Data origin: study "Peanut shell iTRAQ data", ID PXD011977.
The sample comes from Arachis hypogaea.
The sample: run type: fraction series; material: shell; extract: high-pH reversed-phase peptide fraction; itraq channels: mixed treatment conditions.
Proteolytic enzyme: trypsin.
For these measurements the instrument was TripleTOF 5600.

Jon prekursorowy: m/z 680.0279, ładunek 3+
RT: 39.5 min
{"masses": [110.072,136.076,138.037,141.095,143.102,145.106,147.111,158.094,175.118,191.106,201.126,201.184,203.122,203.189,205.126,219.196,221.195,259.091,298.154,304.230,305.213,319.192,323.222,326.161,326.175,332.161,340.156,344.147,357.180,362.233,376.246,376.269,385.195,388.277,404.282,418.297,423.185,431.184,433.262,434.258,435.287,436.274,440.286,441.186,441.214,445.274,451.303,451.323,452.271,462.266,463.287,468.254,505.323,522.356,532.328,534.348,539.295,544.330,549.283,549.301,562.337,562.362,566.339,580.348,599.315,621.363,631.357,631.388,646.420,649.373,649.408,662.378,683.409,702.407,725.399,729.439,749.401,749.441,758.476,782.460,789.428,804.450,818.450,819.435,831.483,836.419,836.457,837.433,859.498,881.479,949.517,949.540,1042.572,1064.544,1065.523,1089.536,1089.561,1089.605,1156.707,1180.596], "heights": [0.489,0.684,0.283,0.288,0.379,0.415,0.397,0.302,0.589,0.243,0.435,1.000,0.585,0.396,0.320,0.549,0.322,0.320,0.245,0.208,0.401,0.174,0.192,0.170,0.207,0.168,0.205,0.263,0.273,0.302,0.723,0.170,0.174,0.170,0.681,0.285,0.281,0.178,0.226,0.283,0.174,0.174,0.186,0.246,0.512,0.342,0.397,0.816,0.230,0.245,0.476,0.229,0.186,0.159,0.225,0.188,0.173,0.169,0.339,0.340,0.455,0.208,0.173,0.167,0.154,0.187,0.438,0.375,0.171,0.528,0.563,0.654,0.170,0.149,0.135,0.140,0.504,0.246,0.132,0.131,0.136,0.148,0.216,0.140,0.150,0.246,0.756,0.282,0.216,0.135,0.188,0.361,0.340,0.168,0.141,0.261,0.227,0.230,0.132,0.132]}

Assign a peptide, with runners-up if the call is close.
(itraq8)-ASVSPLDDLSSLSLSSR
Confidence: almost certain, 99%
Other candidates: -

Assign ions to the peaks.
158.09,y1-NH3
175.12,y1
305.21,cleaved tag
332.16,y3-NH3
376.25,b1
435.29,a2
445.27,b2-H2O
462.27,y4
463.29,b2
534.35,a3
544.33,b3-H2O
549.30,y5
562.34,b3
631.36,b4-H2O
649.37,b4
662.38,y6
749.40,y7
818.45,y8-H2O
819.44,y8-NH3
836.46,y8
859.50,b6
949.54,y9
1064.54,y10
1089.56,b8

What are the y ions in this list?
y1, y4, y5, y6, y7, y8, y9 and y10.